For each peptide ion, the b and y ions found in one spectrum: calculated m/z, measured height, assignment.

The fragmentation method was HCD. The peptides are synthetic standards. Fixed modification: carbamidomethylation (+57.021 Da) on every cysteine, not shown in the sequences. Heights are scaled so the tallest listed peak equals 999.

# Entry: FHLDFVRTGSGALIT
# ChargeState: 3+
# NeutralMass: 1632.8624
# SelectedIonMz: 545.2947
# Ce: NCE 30
mz | abundance | Annotation
120.066 | 265 | y1
233.150 | 143 | y2
285.135 | 347 | b2
398.219 | 102 | b3
458.245 | 10 | b7 2+
513.246 | 30 | b4
580.796 | 16 | b10 2+
609.307 | 155 | b11 2+
618.833 | 13 | y12 2+
644.825 | 999 | b12 2+
660.314 | 13 | b5
701.367 | 505 | b13 2+
743.904 | 8 | y14 2+
757.909 | 29 | b14 2+
759.382 | 15 | b6
915.484 | 12 | b7
1288.643 | 85 | b12
1401.727 | 41 | b13
$$$$

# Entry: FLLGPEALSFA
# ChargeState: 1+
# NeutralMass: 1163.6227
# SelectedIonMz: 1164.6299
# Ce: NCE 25
mz | abundance | Annotation
657.361 | 312 | b6
728.398 | 999 | b7
734.372 | 404 | y7
791.393 | 416 | y8
841.482 | 969 | b8
904.477 | 346 | y9
928.514 | 439 | b9
1075.582 | 250 | b10
$$$$

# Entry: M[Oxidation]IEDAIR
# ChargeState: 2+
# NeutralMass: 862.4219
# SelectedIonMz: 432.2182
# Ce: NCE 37
mz | abundance | Annotation
175.119 | 746 | y1
261.127 | 55 | b2
288.203 | 154 | y2
359.240 | 999 | y3
390.169 | 9 | b3
474.267 | 497 | y4
603.310 | 941 | y5
716.394 | 204 | y6
$$$$

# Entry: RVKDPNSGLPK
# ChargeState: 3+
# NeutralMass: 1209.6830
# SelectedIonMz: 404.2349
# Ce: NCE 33
mz | abundance | Annotation
147.113 | 313 | y1
244.166 | 999 | y2
250.153 | 238 | b4 2+
256.177 | 107 | b2
298.679 | 109 | b5 2+
355.701 | 73 | b6 2+
356.703 | 105 | y7 2+
357.250 | 42 | y3
384.272 | 141 | b3
399.217 | 33 | b7 2+
414.271 | 81 | y4
427.728 | 207 | b8 2+
484.270 | 154 | b9 2+
499.299 | 767 | b4
501.303 | 242 | y5
615.346 | 115 | y6
710.394 | 50 | b6
712.399 | 88 | y7
827.426 | 14 | y8
854.448 | 119 | b8
967.532 | 49 | b9
$$$$

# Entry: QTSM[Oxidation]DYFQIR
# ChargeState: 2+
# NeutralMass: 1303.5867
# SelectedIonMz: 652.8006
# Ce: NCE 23
mz | abundance | Annotation
175.119 | 465 | y1
230.114 | 380 | b2
288.203 | 462 | y2
317.146 | 17 | b3
416.262 | 694 | y3
464.181 | 40 | b4
494.731 | 216 | y7 2+
538.247 | 426 | y8 2+
563.330 | 999 | y4
579.208 | 51 | b5
588.771 | 121 | y9 2+
726.393 | 595 | y5
742.271 | 31 | b6
841.420 | 755 | y6
889.340 | 33 | b7
988.456 | 167 | y7
1075.488 | 731 | y8
1130.482 | 36 | b9
1176.535 | 114 | y9
$$$$

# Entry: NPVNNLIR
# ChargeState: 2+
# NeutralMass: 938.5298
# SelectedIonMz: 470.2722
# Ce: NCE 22
mz | abundance | Annotation
175.119 | 167 | y1
212.103 | 143 | b2
288.203 | 105 | y2
311.171 | 205 | b3
315.190 | 6 | y5 2+
364.724 | 75 | y6 2+
401.287 | 64 | y3
413.251 | 999 | y7 2+
425.214 | 27 | b4
515.330 | 134 | y4
629.373 | 664 | y5
652.341 | 28 | b6
728.441 | 295 | y6
765.425 | 20 | b7
825.494 | 35 | y7
$$$$

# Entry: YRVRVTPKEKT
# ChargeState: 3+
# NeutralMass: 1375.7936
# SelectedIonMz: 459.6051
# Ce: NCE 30
mz | abundance | Annotation
120.066 | 318 | y1
248.160 | 150 | y2
288.174 | 119 | b4 2+
320.172 | 32 | b2
337.708 | 14 | b5 2+
388.232 | 79 | b6 2+
479.788 | 22 | y8 2+
500.806 | 784 | b8 2+
529.322 | 42 | y9 2+
565.327 | 999 | b9 2+
575.341 | 32 | b4
602.351 | 55 | y5
607.372 | 52 | y10 2+
629.375 | 634 | b10 2+
$$$$

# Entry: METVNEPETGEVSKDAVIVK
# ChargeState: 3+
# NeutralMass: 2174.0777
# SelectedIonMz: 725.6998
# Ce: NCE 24
mz | abundance | Annotation
147.113 | 54 | y1
246.181 | 52 | y2
261.090 | 486 | b2
359.265 | 20 | y3
362.138 | 258 | b3
430.266 | 20 | y8 2+
461.206 | 42 | b4
529.371 | 26 | y5
572.832 | 18 | y11 2+
575.249 | 31 | b5
623.356 | 45 | y12 2+
704.292 | 77 | b6
736.404 | 999 | y14 2+
800.925 | 215 | y15 2+
857.947 | 937 | y16 2+
907.481 | 333 | y17 2+
908.917 | 23 | b17 2+
958.005 | 696 | y18 2+
1022.526 | 145 | y19 2+
1471.800 | 45 | y14
$$$$